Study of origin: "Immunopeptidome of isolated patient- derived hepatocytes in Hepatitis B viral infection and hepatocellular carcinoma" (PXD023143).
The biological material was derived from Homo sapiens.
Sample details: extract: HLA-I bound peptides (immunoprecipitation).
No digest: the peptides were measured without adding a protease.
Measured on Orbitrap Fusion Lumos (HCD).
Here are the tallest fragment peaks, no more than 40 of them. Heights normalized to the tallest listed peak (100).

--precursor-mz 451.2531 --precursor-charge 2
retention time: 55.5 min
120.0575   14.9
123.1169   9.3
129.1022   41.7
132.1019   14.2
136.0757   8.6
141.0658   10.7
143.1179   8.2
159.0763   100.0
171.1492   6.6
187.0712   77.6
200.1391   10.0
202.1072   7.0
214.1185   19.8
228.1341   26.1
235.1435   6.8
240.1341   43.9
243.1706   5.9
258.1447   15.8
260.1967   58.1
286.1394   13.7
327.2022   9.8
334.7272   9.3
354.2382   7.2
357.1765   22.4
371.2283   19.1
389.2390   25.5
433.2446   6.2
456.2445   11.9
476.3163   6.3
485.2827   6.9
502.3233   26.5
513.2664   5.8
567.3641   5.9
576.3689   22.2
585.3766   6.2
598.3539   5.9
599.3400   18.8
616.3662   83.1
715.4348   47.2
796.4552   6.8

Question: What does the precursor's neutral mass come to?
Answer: Applying (m/z − 1.00728) × 2 yields 900.492 Da.

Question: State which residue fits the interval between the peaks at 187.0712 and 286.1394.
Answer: The distance between the peaks is 99.0682, which fits the residue mass of valine (V), 99.0684.

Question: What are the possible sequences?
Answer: DAVNLEKI 0.99

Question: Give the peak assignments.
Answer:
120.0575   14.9 [n/a]
123.1169   9.3 [n/a]
129.1022   41.7 [n/a]
132.1019   14.2 [y1]
136.0757   8.6 [n/a]
141.0658   10.7 [n/a]
143.1179   8.2 [n/a]
159.0763   100.0 [a2]
171.1492   6.6 [n/a]
187.0712   77.6 [b2]
200.1391   10.0 [internal NL-CO]
202.1072   7.0 [n/a]
214.1185   19.8 [internal VN]
228.1341   26.1 [internal NL]
235.1435   6.8 [n/a]
240.1341   43.9 [n/a]
243.1706   5.9 [y2-NH3]
258.1447   15.8 [a3]
260.1967   58.1 [y2]
286.1394   13.7 [b3]
327.2022   9.8 [internal VNL]
334.7272   9.3 [n/a]
354.2382   7.2 [n/a]
357.1765   22.4 [internal NLE]
371.2283   19.1 [y3-H2O]
389.2390   25.5 [y3]
433.2446   6.2 [n/a]
456.2445   11.9 [internal VNLE]
476.3163   6.3 [n/a]
485.2827   6.9 [n/a]
502.3233   26.5 [y4]
513.2664   5.8 [b5]
567.3641   5.9 [n/a]
576.3689   22.2 [n/a]
585.3766   6.2 [n/a]
598.3539   5.9 [y5-H2O]
599.3400   18.8 [y5-NH3]
616.3662   83.1 [y5]
715.4348   47.2 [y6]
796.4552   6.8 [n/a]